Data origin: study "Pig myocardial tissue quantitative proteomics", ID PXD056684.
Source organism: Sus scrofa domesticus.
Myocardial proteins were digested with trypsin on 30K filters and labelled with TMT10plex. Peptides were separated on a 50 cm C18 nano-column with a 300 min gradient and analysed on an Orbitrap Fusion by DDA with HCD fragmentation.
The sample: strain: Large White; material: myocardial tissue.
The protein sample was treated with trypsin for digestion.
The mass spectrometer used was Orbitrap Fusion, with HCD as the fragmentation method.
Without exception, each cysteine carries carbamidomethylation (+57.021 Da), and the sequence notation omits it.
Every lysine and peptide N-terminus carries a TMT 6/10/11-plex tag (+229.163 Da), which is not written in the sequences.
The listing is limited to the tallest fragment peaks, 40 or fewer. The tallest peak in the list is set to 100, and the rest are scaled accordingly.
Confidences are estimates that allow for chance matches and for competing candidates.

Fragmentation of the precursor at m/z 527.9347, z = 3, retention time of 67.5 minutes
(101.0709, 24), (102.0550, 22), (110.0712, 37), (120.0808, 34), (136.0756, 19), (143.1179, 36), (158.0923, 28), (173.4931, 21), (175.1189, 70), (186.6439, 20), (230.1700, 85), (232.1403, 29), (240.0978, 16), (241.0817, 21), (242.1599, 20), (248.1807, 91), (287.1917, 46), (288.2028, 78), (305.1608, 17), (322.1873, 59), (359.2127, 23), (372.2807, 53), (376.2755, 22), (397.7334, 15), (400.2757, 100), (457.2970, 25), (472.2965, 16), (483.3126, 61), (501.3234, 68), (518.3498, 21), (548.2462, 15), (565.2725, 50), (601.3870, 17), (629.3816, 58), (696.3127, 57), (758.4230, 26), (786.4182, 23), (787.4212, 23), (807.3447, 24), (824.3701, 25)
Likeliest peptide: GITQEQMNEFR (prob. 0.99)
Elemental formula: C64[13C]4H109N18[15N]O22S
Theoretical neutral mass: 1580.7820 Da
Error: +0.2 ppm
Intensity explained: 63%
Bond coverage: 9 of 10
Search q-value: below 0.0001
Source protein: Actinin alpha 2 (ACTN2, A0A8D1QD64)
Protein positions: 749-759
Measured neutral mass: 1580.782 Da
Order not fixed by the main ion series: N8-E9
Ion assignments: y1 = 175.12; y2 = 322.19; y4 = 565.27; y5 = 696.31; y6 = 824.37; b1 = 287.19; b2 = 400.28; b3 = 501.32; b4 = 629.38; b5 = 758.42; y1-NH3 = 158.09; y2-NH3 = 305.16; y4-NH3 = 548.25; y6-NH3 = 807.34; b3-H2O = 483.31; a2 = 372.28; a4 = 601.39; immonium Q = 101.07; immonium E = 102.06; immonium F = 120.08; cleaved tag = 230.17